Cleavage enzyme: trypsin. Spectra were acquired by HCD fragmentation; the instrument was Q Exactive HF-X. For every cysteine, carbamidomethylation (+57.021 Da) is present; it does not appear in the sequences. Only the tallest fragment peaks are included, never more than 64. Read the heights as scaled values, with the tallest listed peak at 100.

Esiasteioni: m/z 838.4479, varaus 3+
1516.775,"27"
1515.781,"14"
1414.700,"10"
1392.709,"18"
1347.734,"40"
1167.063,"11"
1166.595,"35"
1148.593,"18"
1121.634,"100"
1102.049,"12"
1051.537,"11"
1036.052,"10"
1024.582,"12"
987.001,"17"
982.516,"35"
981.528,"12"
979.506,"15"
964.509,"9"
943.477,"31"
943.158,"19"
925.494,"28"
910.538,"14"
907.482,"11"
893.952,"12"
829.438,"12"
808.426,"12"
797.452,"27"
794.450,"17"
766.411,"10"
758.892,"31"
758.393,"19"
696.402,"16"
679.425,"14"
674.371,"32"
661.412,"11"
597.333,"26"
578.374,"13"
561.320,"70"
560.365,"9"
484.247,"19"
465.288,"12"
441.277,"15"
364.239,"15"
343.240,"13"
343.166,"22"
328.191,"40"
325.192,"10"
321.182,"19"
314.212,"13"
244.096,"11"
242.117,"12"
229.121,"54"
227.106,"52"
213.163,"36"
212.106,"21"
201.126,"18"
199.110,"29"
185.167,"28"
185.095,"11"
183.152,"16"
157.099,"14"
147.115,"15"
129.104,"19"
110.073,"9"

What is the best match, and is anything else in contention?
ILHTLTN(+0.98)MGPSPEPNLTVLYSSK
Chance of being right: 0.99
Alternatives: n/a

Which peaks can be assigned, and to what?
y10 = 1121.634; y10++ = 561.320; int PE = 227.106; y12 = 1347.734; int VL = 213.163; b11 = 1166.595; b9 = 982.516; y12++ = 674.371; int PE-CO = 199.110; b8 = 925.494; int VL-CO = 185.167; y7 = 797.452; y5 = 597.333; int PN = 212.106; y1-H2O = 129.104; y4 = 484.247; y3 = 321.182; b11-H2O = 1148.593; int TV = 201.126; b13 = 1392.709; b7 = 794.450; y6 = 696.402; y1 = 147.115; b3 = 364.239; int PS-CO = 157.099; b6 = 679.425; y8 = 910.538; int LTV = 314.212; b5 = 578.374; int GPS = 242.117; y9 = 1024.582; b4 = 465.288; b6-H2O = 661.412; int PS = 185.095; b8-H2O = 907.482; int PNL = 325.192; y14++ = 766.411; imm(H) = 110.073; b9-H2O = 964.509; b5-H2O = 560.365

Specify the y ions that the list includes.
y1, y3, y4, y5, y6, y7, y8, y9, y10, y12 and y14.